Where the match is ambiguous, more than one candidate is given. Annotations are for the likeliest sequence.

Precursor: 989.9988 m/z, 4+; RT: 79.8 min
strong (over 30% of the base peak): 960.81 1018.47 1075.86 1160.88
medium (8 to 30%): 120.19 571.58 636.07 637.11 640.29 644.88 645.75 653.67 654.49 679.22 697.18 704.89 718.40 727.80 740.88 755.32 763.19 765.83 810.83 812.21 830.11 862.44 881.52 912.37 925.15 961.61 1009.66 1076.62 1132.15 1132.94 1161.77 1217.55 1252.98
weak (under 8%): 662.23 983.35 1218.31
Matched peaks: 881.52 y8, 1009.66 y9, 960.81 y17++, 1018.47 y18++, 679.22 y18+++, 1132.15 y20++, 755.32 y20+++, 1160.88 y21++, 1217.55 y22++, 812.21 y22+++, 1252.98 y23++, 727.80 b12++, 763.19 b13++, 862.44 b7-H2O, 912.37 y16++ or y25-H2O+++, 1075.86 y19++ or y29+++, 120.19 imm. F
Possible identities:
* MYIHTSFPNNTFALGLDDPGTILWQDKPKQNPAAR	probable, 90%
Mods: none | Elemental formula: C179H270N48O52S | Calculated mass: 3955.9679 Da | Precursor mass error: -0.5 ppm | Matched intensity: 59% | Measured neutral mass: 3955.966 Da | Residues whose order the peaks leave open: M1-F12, L16-D17, P19-D26, P28-R35

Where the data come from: Sample from Methylorubrum extorquens PA1. Conditions of this sample: strain: PA1; material: bacterial cells. The peptides result from digestion with trypsin. The spectra come from Orbitrap Fusion, and fragmentation was by HCD. Fragment masses are of low resolution, good to about 0.5 m/z.